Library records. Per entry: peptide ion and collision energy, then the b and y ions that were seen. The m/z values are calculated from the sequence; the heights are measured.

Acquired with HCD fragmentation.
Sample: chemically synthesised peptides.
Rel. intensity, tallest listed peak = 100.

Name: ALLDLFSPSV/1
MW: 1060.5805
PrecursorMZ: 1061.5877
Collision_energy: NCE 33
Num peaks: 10
185.128 44 b2
205.118 15 y2
298.213 18 b3
302.171 78 y3
389.203 36 y4
413.239 100 b4
526.324 22 b5
536.271 1 y5
673.392 9 b6
760.424 6 b7

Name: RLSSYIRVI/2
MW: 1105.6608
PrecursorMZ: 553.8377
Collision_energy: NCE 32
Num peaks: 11
132.102 11 y1
231.170 13 y2
438.756 100 b7²⁺
444.257 6 b4
488.290 17 b8²⁺
607.320 58 b5
663.419 7 y5
720.404 30 b6
750.451 12 y6
837.483 42 y7
950.567 42 y8

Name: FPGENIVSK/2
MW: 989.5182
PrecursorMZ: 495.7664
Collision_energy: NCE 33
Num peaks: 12
147.113 13 y1
234.145 22 y2
245.128 5 b2
333.213 9 y3
422.232 100 y8²⁺
446.297 2 y4
545.235 2 b5
560.340 7 y5
658.320 3 b6
689.383 6 y6
746.404 51 y7
843.457 21 y8

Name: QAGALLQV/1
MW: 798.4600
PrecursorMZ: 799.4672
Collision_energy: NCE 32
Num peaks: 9
200.103 49 b2
246.145 39 y2
257.124 31 b3
328.162 100 b4
359.229 18 y3
441.246 80 b5
472.313 4 y4
554.330 41 b6
682.388 16 b7

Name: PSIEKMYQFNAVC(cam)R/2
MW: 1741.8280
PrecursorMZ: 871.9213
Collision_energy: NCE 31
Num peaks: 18
175.119 65 y1
185.092 18 b2
298.176 18 b3
335.150 12 y2
427.219 41 b4
505.255 12 y4
555.314 12 b5
619.298 12 y5
658.816 12 y10²⁺
686.354 18 b6
723.337 12 y11²⁺
766.366 29 y6
823.395 12 y13²⁺
894.425 53 y7
1057.488 100 y8
1188.529 94 y9
1316.624 41 y10
1445.666 12 y11

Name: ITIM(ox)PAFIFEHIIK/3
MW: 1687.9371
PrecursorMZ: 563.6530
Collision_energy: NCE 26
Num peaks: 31
147.113 12 y1
187.144 75 y3²⁺
215.139 79 b2
255.674 2 y4²⁺
260.197 9 y2
328.223 5 b3
373.281 4 y3
393.729 14 y6²⁺
450.271 11 y7²⁺
475.258 23 b4
510.340 10 y4
523.805 5 y8²⁺
559.324 3 y9²⁺
572.311 3 b5
607.850 100 y10²⁺
639.382 11 y5
643.348 8 b6
658.839 3 b11²⁺
681.368 72 y11²⁺
715.381 2 b12²⁺
737.910 47 y12²⁺
771.923 1 b13²⁺
786.451 33 y6
788.434 46 y13²⁺
790.417 13 b7
899.535 13 y7
903.501 2 b8
1046.603 12 y8
1117.641 2 y9
1214.693 39 y10
1361.729 2 y11